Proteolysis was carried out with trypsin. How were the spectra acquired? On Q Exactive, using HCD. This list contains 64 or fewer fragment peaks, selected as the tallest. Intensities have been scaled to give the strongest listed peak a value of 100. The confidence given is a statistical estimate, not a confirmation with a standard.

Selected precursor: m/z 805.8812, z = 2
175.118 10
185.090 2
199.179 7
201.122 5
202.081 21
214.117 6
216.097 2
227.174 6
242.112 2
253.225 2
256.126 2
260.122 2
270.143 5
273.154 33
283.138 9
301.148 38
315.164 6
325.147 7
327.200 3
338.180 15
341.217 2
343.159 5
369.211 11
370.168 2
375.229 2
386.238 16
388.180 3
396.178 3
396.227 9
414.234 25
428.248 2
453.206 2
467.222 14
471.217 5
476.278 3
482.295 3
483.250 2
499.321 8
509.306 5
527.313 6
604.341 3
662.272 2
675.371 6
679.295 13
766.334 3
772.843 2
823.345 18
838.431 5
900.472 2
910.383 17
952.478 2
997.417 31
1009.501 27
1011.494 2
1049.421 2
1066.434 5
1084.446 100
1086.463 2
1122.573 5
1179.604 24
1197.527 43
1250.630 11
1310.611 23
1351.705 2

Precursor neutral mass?
1609.748 Da, the result of (m/z minus 1.00728) times 2.

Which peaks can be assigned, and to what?
175.118 (y1), 338.180 (y2), 467.222 (y3), 679.295 (y5), 766.334 (y6), 823.345 (y7), 910.383 (y8), 997.417 (y9), 1084.446 (y10), 1197.527 (y11), 1310.611 (y12), 202.081 (b3), 301.148 (b4), 414.234 (b5), 527.313 (b6), 662.272 (y5-NH3), 1066.434 (y10-H2O), 283.138 (b4-H2O), 396.227 (b5-H2O), 509.306 (b6-H2O), 1011.494 (b12-H2O), 273.154 (a4), 386.238 (a5), 499.321 (a6), 185.090 (int(SP)), 199.179 (int(LL-CO)), 201.122 (int(LS)), 214.117 (int(GGV)), 227.174 (int(LL)), 242.112 (int(GSP)), 327.200 (int(GGVL))

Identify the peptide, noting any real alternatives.
SGGVLLSSSGSPDEYR
ID confidence: fairly high